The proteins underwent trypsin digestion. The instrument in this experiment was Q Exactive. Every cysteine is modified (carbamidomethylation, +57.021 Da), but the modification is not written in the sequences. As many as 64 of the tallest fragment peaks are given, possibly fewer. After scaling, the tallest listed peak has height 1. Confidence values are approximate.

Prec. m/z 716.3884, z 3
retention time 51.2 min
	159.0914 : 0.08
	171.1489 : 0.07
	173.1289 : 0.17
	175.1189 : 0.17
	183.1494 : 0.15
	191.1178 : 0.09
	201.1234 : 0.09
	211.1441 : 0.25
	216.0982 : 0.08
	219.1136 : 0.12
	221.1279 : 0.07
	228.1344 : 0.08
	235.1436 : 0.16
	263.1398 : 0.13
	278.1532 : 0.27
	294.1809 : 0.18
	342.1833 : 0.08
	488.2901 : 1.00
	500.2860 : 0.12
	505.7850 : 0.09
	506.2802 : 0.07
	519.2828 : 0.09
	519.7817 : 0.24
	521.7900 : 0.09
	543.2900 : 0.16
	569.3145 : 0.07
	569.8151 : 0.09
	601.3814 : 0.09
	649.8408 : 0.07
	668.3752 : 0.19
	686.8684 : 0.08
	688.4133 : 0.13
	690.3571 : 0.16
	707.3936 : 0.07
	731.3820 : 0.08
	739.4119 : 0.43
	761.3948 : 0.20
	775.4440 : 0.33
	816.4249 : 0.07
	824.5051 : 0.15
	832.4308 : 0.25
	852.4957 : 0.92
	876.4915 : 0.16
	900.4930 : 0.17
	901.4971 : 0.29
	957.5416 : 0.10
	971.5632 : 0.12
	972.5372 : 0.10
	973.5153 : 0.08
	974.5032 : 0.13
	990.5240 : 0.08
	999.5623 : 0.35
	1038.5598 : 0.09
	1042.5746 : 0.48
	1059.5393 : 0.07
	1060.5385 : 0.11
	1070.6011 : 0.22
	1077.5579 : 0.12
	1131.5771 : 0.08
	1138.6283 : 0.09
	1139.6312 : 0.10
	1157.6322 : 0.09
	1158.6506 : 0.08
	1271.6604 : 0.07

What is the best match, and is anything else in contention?
VVTRPDAIFASNTSSIPIMK
Certainty: 99%

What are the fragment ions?
| m/z | ion |
|---|---|
| 171.1489 | a2 |
| 173.1289 | int(VT-28) |
| 183.1494 | int(IP-28) |
| 191.1178 | int(FA-28) |
| 201.1234 | int(VT) |
| 211.1441 | int(IP) |
| 216.0982 | int(NT) |
| 219.1136 | int(FA) |
| 278.1532 | y2 |
| 342.1833 | int(PIM) |
| 488.2901 | y4 |
| 500.2860 | b9^2 |
| 601.3814 | y5 |
| 668.3752 | b6 |
| 686.8684 | b13^2 |
| 688.4133 | y6 |
| 731.3820 | y14-18^2 |
| 739.4119 | b7 |
| 775.4440 | y7 |
| 824.5051 | a8 |
| 852.4957 | b8 |
| 876.4915 | y8 |
| 971.5632 | a9 |
| 972.5372 | y9-18 |
| 973.5153 | y9-17 |
| 990.5240 | y9 |
| 999.5623 | b9 |
| 1059.5393 | y10-18 |
| 1060.5385 | y10-17 |
| 1070.6011 | b10 |
| 1077.5579 | y10 |
| 1131.5771 | y11-17 |
| 1139.6312 | b11-18 |
| 1157.6322 | b11 |
| 1271.6604 | b12 |

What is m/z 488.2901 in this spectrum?
The peak at m/z 488.2901 is y4: the last 4 residues (PIMK), charge 1+.